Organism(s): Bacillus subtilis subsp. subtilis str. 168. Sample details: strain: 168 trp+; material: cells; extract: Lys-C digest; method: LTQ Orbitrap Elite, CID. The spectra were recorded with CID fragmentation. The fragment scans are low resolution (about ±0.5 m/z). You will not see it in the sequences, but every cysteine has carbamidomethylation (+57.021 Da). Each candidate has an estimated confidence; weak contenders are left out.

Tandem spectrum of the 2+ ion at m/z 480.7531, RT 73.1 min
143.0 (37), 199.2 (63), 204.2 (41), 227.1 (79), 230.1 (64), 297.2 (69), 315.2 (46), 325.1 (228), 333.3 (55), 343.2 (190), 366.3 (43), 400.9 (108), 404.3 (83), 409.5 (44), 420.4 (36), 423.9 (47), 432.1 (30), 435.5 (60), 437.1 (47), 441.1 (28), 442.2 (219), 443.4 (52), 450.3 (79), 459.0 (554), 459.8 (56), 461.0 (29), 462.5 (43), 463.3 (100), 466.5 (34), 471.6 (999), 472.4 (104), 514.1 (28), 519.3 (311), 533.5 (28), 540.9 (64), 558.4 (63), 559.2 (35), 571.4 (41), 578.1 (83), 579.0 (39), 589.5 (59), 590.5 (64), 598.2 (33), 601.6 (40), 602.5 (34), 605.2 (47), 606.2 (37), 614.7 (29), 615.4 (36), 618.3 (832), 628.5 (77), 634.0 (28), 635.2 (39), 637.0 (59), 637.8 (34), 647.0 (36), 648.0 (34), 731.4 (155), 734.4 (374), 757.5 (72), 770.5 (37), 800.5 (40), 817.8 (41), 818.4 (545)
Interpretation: (carb)-VSIVDAEGK
Estimated confidence: 80%
Other candidates: none close
Neutral mass: 959.492 Da
Peak identities: y2 = 204.2, y3 = 333.3, y4 = 404.3, y5 = 519.3, y6 = 618.3, y7 = 731.4, y8 = 818.4, b1 = 143.0, b2 = 230.1, b3 = 343.2, b4 = 442.2, b6 = 628.5, b7 = 757.5, y8-18^2+ = 400.9, b3-18 = 325.1, prec-18^2+ = 471.6